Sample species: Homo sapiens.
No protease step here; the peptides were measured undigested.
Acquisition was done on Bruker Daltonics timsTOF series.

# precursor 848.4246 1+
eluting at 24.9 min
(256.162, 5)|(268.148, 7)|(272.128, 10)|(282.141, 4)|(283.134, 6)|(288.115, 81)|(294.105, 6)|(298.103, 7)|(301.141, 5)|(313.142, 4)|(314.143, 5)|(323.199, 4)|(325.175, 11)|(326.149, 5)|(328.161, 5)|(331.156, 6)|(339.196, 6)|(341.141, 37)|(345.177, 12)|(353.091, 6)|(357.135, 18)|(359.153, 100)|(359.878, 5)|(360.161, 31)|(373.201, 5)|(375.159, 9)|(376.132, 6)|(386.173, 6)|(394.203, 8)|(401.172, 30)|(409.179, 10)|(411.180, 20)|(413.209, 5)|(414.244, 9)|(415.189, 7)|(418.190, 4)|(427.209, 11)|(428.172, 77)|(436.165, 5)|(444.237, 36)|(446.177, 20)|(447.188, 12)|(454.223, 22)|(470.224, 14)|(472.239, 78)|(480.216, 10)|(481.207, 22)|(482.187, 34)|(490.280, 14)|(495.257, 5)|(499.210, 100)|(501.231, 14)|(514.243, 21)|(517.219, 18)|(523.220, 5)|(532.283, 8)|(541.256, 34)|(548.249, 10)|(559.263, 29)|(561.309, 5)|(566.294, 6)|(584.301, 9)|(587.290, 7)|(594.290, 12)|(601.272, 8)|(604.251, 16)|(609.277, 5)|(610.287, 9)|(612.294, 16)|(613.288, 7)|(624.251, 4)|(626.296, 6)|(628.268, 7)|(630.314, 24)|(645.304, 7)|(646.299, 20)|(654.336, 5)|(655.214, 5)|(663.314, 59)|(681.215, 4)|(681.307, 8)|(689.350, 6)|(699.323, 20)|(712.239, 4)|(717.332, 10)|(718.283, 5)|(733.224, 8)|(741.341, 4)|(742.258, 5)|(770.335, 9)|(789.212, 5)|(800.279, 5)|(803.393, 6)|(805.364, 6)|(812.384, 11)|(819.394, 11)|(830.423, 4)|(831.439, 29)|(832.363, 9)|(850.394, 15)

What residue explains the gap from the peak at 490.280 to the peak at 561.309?
Gap of 71.029 observed, consistent with residue mass 71.037 for alanine (A).

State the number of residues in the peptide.
Its length is 9 residues.

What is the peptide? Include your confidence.
1. SEAAISASL: 0.90

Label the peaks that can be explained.
- AAI internal, 256.162
- b3, 288.115
- a4, 331.156
- b4-H2O, 341.141
- b4, 359.153
- b4 13C, 360.161
- a5, 444.237
- b5-H2O, 454.223
- b5, 472.239
- y5, 490.280
- b6-H2O, 541.256
- b6, 559.263
- y6, 561.309
- b7-H2O, 612.294
- b7-H2O 13C, 613.288
- b7, 630.314
- b8-H2O, 699.323
- b8, 717.332
- prec-H2O, 830.423

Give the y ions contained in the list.
y5 and y6.